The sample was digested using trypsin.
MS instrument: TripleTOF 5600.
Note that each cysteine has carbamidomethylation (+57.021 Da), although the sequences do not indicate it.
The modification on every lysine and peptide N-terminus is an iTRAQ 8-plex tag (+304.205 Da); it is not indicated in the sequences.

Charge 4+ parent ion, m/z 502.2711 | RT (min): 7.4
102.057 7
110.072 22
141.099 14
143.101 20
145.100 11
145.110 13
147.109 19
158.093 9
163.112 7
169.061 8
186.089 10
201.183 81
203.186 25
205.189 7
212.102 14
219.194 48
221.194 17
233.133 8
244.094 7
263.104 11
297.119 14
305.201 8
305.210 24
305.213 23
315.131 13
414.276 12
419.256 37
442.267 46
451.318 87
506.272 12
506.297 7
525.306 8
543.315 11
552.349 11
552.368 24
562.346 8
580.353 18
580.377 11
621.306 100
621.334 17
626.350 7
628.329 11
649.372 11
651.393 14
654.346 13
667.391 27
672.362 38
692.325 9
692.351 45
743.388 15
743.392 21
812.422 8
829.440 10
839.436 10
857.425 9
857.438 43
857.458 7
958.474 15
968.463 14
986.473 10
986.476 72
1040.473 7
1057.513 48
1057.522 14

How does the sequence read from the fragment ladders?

Converting the precursor at m/z 502.2711 (4+) to neutral mass gives 2005.055 Da.

The y ladder begins at 19.018 (water plus a proton) and is read from the C-terminus:
y1 451.318: +432.300 = K(+304.21)
y2 580.353: +129.035 = E
y3 651.393: +71.040 = A
Spacing between the final y ion and MH+: 1354.67 = a gap (residues unknown)

b ions, from the N-terminus, starting at a proton (1.007):
b1 442.267: +441.260 = H with the terminal +304.21
b2 543.315: +101.048 = T
b3 672.362: +129.047 = E
b4 743.392: +71.030 = A
b5 857.438: +114.046 = N
b6 986.476: +129.038 = E
b7 1057.522: +71.046 = A

The complement of y 651.393 lies 298.15 from b 1057.522: a gap (residues unknown)

So far the sequence reads HTEANEA[298.15]AEK, with masses in place of the unread parts.

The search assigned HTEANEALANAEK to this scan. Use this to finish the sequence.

LAN weighs 298.164, for the gap of 298.15.
Peptide mass: 2005.069 Da (calculated).

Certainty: near certain
Interpreted peaks:
Imm-H: 110.072
tag ion: 305.210
a1: 414.276
b1: 442.267
y1: 451.318
b2-H2O: 525.306
b2: 543.315
y2-H2O: 562.346
y2: 580.353
y3: 651.393
b3-H2O: 654.346
b3: 672.362
b4: 743.392
a5: 829.440
b5-H2O: 839.436
b5: 857.438
b6-H2O: 968.463
b6: 986.476
b7-NH3: 1040.473
b7: 1057.522